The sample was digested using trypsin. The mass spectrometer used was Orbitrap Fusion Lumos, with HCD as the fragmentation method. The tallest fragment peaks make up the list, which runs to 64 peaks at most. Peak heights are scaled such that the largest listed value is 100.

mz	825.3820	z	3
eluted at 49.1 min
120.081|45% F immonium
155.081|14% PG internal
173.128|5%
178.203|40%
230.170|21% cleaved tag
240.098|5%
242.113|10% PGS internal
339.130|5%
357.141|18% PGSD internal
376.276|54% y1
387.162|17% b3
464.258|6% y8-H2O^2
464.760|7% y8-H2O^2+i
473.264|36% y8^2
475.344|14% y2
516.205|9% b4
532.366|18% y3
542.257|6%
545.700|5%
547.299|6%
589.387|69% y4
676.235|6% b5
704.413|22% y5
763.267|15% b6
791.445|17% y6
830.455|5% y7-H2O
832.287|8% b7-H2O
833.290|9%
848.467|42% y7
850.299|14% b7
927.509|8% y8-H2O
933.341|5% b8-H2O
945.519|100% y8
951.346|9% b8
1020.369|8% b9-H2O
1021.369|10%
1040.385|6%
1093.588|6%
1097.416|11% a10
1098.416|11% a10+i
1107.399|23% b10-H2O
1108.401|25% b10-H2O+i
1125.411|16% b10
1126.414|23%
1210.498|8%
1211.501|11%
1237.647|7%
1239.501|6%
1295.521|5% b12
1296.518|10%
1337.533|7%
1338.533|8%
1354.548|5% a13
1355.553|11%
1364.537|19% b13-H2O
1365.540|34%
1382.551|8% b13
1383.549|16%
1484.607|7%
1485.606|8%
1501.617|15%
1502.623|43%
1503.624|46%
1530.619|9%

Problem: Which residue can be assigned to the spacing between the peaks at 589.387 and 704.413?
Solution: That is a gap of 115.026, so it matches aspartate (D) (residue mass 115.027).

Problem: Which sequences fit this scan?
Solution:
1) RDDEC[+57.0215]SSTSSLGSFPGSDGGVK[+229.1629]	0.99